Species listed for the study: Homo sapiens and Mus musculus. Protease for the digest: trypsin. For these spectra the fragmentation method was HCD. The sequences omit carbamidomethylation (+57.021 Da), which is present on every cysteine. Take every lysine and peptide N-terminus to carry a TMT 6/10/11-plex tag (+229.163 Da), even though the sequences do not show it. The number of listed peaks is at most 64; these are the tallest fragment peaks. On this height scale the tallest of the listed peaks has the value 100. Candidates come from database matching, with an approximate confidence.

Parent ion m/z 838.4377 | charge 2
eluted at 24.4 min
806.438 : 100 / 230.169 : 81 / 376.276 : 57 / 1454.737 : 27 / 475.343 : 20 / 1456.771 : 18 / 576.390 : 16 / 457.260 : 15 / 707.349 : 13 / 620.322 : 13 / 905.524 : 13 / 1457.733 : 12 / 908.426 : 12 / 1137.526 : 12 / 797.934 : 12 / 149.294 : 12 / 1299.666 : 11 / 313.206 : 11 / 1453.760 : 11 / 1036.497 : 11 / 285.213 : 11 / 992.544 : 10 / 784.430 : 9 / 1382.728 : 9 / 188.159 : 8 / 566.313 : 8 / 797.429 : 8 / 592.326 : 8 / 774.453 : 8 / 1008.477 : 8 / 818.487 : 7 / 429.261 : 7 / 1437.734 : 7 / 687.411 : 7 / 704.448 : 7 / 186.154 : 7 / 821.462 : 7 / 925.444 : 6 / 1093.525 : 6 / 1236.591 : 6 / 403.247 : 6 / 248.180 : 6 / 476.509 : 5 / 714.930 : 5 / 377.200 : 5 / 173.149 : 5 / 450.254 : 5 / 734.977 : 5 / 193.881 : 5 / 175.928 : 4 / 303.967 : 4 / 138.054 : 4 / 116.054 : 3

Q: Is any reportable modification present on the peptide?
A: Yes, the peptide carries oxidation on M1.

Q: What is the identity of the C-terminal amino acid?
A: Residue: lysine (K).

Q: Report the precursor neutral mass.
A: Take the m/z, subtract 1.00728, multiply what remains by 2, and you get 1674.861 Da.

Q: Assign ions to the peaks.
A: 376.276 = y1 +K; 475.343 = y2 +V; 576.390 = y3 +T; 704.448 = y4 +Q; 818.487 = y5 +N; 905.524 = y6 +S; 992.544 = y7 +S; 1299.666 = y10 +GSY; 377.200 = b1 +M(ox); 687.411 = y4-NH3; 457.260 = b3-CH4SO; 620.322 = b4-CH4SO; 707.349 = b5-CH4SO; 908.426 = b7-CH4SO; 806.438 = p-CH4SO^2+; 230.169 = whole tag

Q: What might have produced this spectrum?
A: M(ox)GSYSSNQTVK - very strong